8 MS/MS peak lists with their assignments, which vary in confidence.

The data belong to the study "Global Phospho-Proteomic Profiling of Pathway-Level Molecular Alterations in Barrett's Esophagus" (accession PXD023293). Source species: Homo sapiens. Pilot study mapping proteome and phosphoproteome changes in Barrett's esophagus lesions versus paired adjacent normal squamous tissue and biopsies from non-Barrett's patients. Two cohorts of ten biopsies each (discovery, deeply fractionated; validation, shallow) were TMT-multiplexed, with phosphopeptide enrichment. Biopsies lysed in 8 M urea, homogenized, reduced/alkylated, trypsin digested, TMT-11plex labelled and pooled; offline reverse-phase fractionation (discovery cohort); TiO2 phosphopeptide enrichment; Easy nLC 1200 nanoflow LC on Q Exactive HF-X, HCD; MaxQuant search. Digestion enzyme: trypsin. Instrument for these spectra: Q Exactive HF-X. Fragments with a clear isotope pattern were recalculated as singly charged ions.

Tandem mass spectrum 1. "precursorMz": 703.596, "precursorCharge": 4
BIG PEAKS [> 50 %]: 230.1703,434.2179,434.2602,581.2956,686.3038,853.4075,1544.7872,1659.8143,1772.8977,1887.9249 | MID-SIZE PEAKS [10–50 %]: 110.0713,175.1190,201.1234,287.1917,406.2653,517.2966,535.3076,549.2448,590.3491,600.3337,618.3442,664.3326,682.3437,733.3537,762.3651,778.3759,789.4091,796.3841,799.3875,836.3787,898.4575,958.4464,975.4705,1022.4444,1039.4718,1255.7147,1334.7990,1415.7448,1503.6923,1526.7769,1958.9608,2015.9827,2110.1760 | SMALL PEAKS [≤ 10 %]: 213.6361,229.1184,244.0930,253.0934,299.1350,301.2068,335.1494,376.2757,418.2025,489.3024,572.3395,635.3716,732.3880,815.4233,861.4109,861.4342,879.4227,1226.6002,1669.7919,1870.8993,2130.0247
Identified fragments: {"110.0713": "imm(H)", "175.1190": "y1", "201.1234": "internal-DI-CO", "229.1184": "internal-DI", "230.1703": "intact tag", "244.0930": "internal-GAD", "253.0934": "internal-HD", "287.1917": "b1", "335.1494": "y2", "406.2653": "a2", "434.2179": "y3", "434.2602": "b2", "517.2966": "b3-CH4SO", "549.2448": "y4", "581.2956": "b3", "618.3442": "b4-CH4SO", "664.3326": "b4-H2O", "682.3437": "b4", "686.3038": "y5", "732.3880": "b5-CH4SO", "762.3651": "internal-DEC[+57.0215]K[+229.1629]", "778.3759": "b5-H2O", "789.4091": "b6-CH4SO", "796.3841": "b5", "799.3875": "y6", "836.3787": "b6-NH3", "853.4075": "b6", "898.4575": "y7", "975.4705": "b8-CH4SO", "1022.4444": "b8-NH3", "1039.4718": "b8", "1255.7147": "y8", "1415.7448": "y9", "1526.7769": "y10-H2O", "1544.7872": "y10", "1659.8143": "y11", "1772.8977": "y12", "1870.8993": "y13-NH3", "1887.9249": "y13", "1958.9608": "y14", "2015.9827": "y15", "2130.0247": "y16"}
Sequence: [+229.1629]-GFM[+15.9949]TNGADIDEC[+57.0215]K[+229.1629]VIHDVC[+57.0215]R [99%]
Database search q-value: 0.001 | Precursor neutral mass: 2810.355 Da | Residues whose order the peaks leave open: none

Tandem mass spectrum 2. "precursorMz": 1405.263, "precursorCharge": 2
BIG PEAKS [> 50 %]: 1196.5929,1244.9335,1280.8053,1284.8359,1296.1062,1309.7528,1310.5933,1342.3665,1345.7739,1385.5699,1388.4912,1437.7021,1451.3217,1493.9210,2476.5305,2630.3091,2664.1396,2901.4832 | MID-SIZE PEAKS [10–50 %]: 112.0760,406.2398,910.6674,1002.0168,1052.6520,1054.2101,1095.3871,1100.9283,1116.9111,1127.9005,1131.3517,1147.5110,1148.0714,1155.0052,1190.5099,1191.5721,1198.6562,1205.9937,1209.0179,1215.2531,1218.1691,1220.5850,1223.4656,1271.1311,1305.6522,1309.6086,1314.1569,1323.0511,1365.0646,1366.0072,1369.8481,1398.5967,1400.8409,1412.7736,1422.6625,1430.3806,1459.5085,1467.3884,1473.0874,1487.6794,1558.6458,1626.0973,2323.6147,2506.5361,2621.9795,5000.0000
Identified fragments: no assignments
Sequence: none found
Precursor neutral mass: 2808.511 Da

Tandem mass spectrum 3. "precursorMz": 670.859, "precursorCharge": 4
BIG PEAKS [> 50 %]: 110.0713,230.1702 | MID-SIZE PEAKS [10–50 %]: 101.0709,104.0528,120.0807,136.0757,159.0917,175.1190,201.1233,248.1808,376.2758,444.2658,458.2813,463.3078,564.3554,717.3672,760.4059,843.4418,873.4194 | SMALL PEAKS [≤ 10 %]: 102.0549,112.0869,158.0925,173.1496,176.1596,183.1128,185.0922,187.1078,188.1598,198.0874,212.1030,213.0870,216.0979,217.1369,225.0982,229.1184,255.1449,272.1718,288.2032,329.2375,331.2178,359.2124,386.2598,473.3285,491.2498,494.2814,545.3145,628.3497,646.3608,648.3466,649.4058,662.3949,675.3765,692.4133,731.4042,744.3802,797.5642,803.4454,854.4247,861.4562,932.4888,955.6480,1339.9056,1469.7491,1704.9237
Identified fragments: no assignments
Sequence: not identified
Precursor neutral mass: 2679.407 Da

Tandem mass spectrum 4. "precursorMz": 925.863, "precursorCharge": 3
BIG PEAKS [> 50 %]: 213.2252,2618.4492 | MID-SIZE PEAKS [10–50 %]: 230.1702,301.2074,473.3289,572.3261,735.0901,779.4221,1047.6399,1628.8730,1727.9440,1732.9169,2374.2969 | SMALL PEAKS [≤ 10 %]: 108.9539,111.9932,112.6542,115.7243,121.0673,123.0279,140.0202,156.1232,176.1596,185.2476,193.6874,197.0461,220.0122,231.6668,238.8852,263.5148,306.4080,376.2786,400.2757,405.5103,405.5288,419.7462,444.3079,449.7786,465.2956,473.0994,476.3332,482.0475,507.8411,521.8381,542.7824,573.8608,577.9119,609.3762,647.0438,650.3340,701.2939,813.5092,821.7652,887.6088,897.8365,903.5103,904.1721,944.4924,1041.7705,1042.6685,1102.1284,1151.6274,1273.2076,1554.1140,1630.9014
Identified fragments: no assignments
Sequence: unknown
Precursor neutral mass: 2774.567 Da

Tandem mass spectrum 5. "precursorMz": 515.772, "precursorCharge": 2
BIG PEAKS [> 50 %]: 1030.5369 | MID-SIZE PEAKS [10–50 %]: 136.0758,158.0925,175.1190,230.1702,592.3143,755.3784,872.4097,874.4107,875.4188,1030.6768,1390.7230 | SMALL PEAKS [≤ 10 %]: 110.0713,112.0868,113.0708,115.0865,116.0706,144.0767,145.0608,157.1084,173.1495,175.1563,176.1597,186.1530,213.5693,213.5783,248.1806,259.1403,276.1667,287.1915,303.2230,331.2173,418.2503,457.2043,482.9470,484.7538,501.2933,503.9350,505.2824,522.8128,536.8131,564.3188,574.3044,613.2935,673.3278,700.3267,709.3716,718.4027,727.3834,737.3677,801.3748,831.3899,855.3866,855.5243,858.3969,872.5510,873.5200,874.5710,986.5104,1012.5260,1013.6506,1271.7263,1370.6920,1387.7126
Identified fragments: {"112.0868": "imm(R-NH3)", "136.0758": "imm(Y)", "157.1084": "y1-H2O", "158.0925": "y1-NH3", "175.1190": "y1", "230.1702": "intact tag", "259.1403": "y2-NH3", "276.1667": "y2", "303.2230": "a1", "331.2173": "b1", "418.2503": "b2", "505.2824": "b3", "564.3188": "a4", "574.3044": "b4-H2O", "592.3143": "b4", "613.2935": "y5", "700.3267": "y6", "727.3834": "a5", "737.3677": "b5-H2O", "755.3784": "b5", "1030.5369": "prec"}
Sequence: [+229.1629]-TSSSYTR [80%]
Precursor neutral mass: 1029.529 Da

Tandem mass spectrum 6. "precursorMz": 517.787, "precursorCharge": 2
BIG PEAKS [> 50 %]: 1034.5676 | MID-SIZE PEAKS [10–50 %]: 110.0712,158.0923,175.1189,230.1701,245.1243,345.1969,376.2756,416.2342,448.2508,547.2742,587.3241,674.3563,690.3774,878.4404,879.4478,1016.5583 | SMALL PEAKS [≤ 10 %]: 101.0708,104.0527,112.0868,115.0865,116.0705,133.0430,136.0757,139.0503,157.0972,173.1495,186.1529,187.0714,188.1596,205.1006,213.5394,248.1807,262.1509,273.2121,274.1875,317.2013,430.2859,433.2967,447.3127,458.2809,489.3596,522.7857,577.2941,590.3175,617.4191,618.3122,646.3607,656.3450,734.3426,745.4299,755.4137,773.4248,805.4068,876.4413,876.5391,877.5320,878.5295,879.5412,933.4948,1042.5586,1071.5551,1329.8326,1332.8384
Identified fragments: {"112.0868": "imm(R-NH3)", "158.0923": "y1-NH3", "175.1189": "y1", "230.1701": "intact tag", "245.1243": "y2-NH3", "262.1509": "y2", "317.2013": "a1", "345.1969": "b1", "430.2859": "a2", "448.2508": "y4", "458.2809": "b2", "577.2941": "y5", "587.3241": "b3", "646.3607": "a4", "656.3450": "b4-H2O", "674.3563": "b4", "690.3774": "y6", "745.4299": "a5", "755.4137": "b5-H2O", "773.4248": "b5", "1034.5676": "prec"}
Sequence: [+229.1629]-DLESVSR [85%]
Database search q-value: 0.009 | Precursor neutral mass: 1033.559 Da | Residues whose order the peaks leave open: none

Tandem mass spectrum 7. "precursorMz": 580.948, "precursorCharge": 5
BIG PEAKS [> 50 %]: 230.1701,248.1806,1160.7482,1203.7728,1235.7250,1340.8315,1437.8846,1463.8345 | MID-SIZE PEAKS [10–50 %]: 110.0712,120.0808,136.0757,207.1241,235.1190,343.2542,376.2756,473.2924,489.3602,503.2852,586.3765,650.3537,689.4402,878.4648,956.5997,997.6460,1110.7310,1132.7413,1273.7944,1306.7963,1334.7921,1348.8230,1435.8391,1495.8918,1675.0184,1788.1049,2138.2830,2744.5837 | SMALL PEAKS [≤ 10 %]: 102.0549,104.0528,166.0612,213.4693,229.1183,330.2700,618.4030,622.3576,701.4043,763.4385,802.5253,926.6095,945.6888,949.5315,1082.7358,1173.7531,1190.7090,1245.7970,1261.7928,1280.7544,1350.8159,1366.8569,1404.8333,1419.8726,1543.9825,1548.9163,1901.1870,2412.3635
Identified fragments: no assignments
Sequence: unknown
Precursor neutral mass: 2899.704 Da

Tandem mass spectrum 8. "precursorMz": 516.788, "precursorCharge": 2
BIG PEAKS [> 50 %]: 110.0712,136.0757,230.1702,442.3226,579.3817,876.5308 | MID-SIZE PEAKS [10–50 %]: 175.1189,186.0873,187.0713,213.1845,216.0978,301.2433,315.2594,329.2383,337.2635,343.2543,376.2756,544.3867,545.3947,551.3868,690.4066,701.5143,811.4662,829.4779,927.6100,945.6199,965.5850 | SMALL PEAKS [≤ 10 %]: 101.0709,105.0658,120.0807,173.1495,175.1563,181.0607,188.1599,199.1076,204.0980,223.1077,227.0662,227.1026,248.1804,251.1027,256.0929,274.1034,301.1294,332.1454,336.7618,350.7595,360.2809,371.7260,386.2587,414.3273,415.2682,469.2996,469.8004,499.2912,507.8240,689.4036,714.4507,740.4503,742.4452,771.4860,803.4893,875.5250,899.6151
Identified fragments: no assignments
Sequence: none found
Precursor neutral mass: 1031.561 Da